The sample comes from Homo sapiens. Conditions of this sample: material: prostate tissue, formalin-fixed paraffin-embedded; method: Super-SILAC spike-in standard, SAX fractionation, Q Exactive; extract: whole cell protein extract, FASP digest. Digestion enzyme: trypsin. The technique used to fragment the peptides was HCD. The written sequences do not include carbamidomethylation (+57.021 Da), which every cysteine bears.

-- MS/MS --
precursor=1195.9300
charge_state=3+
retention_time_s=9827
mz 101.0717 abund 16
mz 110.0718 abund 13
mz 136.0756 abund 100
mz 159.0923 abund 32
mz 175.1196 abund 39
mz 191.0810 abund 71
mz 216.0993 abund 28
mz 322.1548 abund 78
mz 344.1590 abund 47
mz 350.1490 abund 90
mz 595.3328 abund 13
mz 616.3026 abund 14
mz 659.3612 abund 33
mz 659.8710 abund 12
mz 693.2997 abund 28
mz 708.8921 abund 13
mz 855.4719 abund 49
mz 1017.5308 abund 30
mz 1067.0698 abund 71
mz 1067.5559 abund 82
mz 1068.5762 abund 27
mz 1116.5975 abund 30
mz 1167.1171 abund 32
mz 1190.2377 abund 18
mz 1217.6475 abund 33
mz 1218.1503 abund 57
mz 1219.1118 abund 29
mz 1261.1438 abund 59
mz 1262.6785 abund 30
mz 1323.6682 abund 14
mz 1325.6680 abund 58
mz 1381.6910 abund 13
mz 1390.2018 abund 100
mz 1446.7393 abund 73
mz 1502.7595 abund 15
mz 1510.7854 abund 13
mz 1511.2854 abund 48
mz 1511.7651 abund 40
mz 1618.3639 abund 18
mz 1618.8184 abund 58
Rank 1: YWSQQIEESTTVVTTQSAEVGAAETTLTELRR as its M+1 isotope
Probability correct: 0.90
Mods: none
Elemental formula: C153H246N42O57
Bonds covered: 15 of 31
Protein's organism: Homo sapiens
Labelled peaks: 101.0717 [Imm-Q] | 136.0756 [Imm-Y] | 159.0923 [Imm-W] | 175.1196 [y1] | 216.0993 [int. SQ] | 322.1548 [a2] | 344.1590 [int. SQQ] | 350.1490 [b2] | 595.3328 [y10++] | 659.3612 [y12++] | 693.2997 [b5] | 708.8921 [y13++] | 1017.5308 [y19++] | 1067.0698 [y20++] | 1116.5975 [y21++] | 1167.1171 [y22++] | 1217.6475 [y23++] | 1218.1503 [y23++ iso1] | 1261.1438 [y24++] | 1325.6680 [y25++] | 1381.6910 [y26-NH3++] | 1390.2018 [y26++] | 1446.7393 [y27++] | 1510.7854 [y28++] | 1511.2854 [y28++ iso1]